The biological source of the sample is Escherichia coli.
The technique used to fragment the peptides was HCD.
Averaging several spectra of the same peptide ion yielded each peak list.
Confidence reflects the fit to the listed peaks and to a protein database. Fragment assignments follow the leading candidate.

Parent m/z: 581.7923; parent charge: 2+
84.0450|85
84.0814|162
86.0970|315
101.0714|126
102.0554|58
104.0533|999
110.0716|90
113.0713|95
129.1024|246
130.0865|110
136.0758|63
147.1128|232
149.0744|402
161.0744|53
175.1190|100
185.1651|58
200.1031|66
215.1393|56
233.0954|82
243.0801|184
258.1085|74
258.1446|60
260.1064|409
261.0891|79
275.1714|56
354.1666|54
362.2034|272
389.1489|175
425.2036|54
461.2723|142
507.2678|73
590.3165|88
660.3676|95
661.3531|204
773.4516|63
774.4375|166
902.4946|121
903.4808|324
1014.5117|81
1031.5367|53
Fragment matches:
84.0450	E-H2O immonium
84.0814	K-NH3 immonium
86.0970	L/I immonium
101.0714	Q immonium
102.0554	E immonium
104.0533	M immonium
129.1024	y1-H2O
130.0865	y1-NH3
147.1128	y1
243.0801	b2-NH3
258.1085	internal QE
258.1446	y2-NH3
260.1064	b2
275.1714	y2
362.2034	y3
389.1489	b3
461.2723	y4
507.2678	y9-H2O^2
590.3165	y5
661.3531	y6
774.4375	y7
903.4808	y8
1014.5117	y9-NH3
1031.5367	y9
Proposed peptide: MQELAQ(deam)VSQK
Probability: 0.99
Mods: deamidation on Q6; Cleavages seen: 9 of 9; Species: Escherichia coli; Order not shown by the fragments: none